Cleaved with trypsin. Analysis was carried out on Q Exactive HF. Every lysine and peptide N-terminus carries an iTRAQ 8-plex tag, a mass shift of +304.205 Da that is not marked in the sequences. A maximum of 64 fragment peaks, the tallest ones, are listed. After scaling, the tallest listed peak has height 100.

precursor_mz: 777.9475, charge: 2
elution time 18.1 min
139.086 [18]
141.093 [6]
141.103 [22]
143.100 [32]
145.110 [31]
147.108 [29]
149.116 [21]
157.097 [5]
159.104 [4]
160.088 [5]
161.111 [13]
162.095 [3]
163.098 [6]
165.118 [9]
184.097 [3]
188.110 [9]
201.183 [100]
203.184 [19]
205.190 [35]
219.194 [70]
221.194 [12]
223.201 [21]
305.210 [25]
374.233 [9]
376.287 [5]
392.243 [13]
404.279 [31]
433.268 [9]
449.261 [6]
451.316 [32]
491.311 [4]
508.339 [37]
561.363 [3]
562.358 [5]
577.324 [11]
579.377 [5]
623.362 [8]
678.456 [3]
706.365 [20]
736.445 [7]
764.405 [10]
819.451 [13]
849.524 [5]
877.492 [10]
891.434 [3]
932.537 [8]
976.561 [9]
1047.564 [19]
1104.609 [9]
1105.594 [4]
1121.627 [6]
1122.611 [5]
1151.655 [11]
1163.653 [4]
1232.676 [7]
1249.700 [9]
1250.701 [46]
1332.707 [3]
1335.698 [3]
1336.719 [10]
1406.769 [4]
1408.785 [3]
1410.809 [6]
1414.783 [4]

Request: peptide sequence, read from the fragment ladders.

Given a precursor m/z of 777.9475 and a charge of 2+, the neutral mass equals 1553.880 Da.

Stepping through the y ions from the C-terminus, beginning from water plus a proton (19.018):
y1 451.316: +432.298 = K(+304.21)
y2 508.339: +57.023 = G
y3 623.362: +115.023 = D
y4 736.445: +113.083 = L/I
y5 849.524: +113.079 = L/I
y? 1163.653: +314.129 = possibly Q + W
From the end of the y ladder to the whole peptide (MH+): 391.23 = S with the terminal +304.21

Series: b; read from: N-terminus; start: a proton (1.007):
b1 392.243: +391.236 = S with the terminal +304.21
b2 449.261: +57.018 = G
b3 577.324: +128.063 = Q
b4 706.365: +129.041 = E
b5 819.451: +113.086 = L/I
b6 932.537: +113.086 = L/I
b7 1047.564: +115.027 = D
MH+ less water exceeds the last b ion by 489.31, corresponding to possibly G + K(+304.21)

The peptide assignment is SGQELLDGK, for which the calculated mass is 1553.887 Da. The masses do not tell L from I, so that choice is not read from the ladders.

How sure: 99%
What each peak is:
305.210 intact tag
392.243 b1
449.261 b2
451.316 y1
491.311 y2-NH3
508.339 y2
577.324 b3
623.362 y3
706.365 b4
736.445 y4
819.451 b5
849.524 y5
932.537 b6
1047.564 b7
1163.653 y8
Apparently also in the isolation window: VSGSELVQK (2+), giving y2 579.377, b5 764.405, b6 877.492, b7 976.561, b8 1104.609, y8 1151.655